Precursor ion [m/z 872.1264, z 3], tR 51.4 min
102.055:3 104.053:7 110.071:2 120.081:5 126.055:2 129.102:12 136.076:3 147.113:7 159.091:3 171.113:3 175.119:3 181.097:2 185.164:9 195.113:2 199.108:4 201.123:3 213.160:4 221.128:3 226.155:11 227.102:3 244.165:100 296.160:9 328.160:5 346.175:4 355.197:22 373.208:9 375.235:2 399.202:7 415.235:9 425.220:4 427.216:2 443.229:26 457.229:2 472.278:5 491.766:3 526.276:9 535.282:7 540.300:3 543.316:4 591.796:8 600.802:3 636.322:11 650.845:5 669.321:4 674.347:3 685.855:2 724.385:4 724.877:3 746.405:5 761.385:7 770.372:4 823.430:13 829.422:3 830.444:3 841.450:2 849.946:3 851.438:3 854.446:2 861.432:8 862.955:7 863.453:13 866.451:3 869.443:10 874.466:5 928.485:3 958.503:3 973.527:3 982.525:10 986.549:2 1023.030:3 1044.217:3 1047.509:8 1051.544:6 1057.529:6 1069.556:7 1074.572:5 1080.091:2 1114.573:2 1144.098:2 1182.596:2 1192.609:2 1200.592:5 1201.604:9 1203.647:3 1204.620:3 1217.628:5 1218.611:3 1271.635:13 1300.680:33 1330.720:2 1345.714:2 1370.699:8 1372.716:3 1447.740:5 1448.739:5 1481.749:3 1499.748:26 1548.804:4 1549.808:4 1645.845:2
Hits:
1. LVDELESQLKELGLWDEEISIR (0.90)
Modified residues: none | Formula: C116H188N28O40 | Theoretical neutral mass: 2613.3538 Da | Backbone bonds with an ion: 10 of 21 | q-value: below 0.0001 | Taxon: Akkermansia muciniphila | Stretches of unproven order: L1-V2, S7-L14, E17-I19, S20-I21
Labelled peaks: 102.06 = imm(E) | 159.09 = imm(W) | 175.12 = y1 | 185.16 = a2 | 213.16 = b2 | 375.24 = y3 | 457.23 = b4 | 600.80 = y10-NH3 2+ | 746.41 = y6 | 861.43 = y7 | 866.45 = parent-NH3 3+ | 958.50 = y16 2+ | 1023.03 = y17 2+ | 1047.51 = y8 | 1144.10 = y19 2+ | 1192.61 = y20-H2O 2+ | 1200.59 = y10-NH3 | 1201.60 = y20 2+

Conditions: The sample under study is from Akkermansia muciniphila ATCC BAA-835. The study examines how the gut bacterium Akkermansia muciniphila MucT adapts at the proteome level to dietary proanthocyanidins, with attention to iron acquisition and xenosiderophore uptake. Cultures were grown in basal medium with cranberry PACs, grape skin PACs, urolithin A or a vehicle control, in triplicate, and harvested after 12 and 21 hours. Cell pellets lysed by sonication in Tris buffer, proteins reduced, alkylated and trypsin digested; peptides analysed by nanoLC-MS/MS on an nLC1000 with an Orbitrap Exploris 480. Conditions of this sample: strain: MucT (ATCC BAA-835); material: cells; medium: basal medium; treatment: vehicle control; time: 12 h. The protein sample was treated with trypsin for digestion. Measured on Orbitrap Exploris 480 (HCD).